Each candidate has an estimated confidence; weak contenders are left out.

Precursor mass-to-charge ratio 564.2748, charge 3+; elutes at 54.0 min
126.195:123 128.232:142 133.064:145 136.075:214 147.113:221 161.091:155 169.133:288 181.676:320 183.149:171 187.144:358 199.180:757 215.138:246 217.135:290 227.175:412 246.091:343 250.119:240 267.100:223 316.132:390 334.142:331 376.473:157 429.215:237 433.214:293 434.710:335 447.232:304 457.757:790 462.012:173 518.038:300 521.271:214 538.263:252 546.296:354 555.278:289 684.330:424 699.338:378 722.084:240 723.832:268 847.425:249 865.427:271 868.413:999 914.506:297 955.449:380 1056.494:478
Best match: ILMNYTSPSPHDSTK, 0.90
Modified residues: none
Molecular formula: C73H115N19O25S
Calculated monoisotopic mass: 1689.8032 Da
Share of listed intensity explained: 32%
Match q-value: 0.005
Precursor neutral mass: 1689.803 Da
Fragment matches: 147.11 = y1, 684.33 = y6, 868.41 = y8, 434.71 = y8^2+, 955.45 = y9, 1056.49 = y10, 227.18 = b2, 199.18 = a2, 136.08 = immonium Y

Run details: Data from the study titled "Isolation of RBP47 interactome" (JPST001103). Sample origin: Arabidopsis thaliana. Sample details: material: leaf; extract: anti-GFP immunoprecipitate, on-bead tryptic digest. Protease: trypsin. These spectra were measured on LTQ Orbitrap.